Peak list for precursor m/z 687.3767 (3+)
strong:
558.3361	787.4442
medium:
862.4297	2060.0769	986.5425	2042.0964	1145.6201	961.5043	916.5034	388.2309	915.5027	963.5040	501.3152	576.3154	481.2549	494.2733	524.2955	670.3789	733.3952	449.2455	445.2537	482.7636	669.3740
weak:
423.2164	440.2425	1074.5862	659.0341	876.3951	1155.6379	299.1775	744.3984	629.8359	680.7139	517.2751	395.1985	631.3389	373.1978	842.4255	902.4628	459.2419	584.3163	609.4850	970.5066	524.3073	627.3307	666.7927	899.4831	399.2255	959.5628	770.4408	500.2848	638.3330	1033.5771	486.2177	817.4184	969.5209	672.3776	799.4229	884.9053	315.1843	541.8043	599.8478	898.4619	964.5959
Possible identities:
* FKTADLGEVLAQTQGINVR - 99%
Modified residues: none; Elemental formula: C90H150N26O29; Share of listed intensity explained: 51%; Bonds covered: 9 of 18; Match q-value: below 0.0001; Taxon: Flavobacterium johnsoniae; Precursor neutral mass: 2059.108 Da
Peak annotations: 388.2309 [y3], 399.2255 [int. LGEV], 449.2455 [y8-H2O++], 481.2549 [b9++], 501.3152 [y4], 541.8043 [y10-NH3++], 558.3361 [y5], 599.8478 [y11++], 669.3740 [y6-NH3], 733.3952 [b7], 787.4442 [y7], 862.4297 [b8], 915.5027 [y8], 961.5043 [b9], 969.5209 [y9-NH3], 986.5425 [y9], 1074.5862 [b10], 1145.6201 [b11]

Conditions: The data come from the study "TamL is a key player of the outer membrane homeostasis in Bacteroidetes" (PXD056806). Species: Flavobacterium johnsoniae. Sample conditions: medium: CYE medium. For digestion, trypsin was used. The peptides were measured on timsTOF Pro.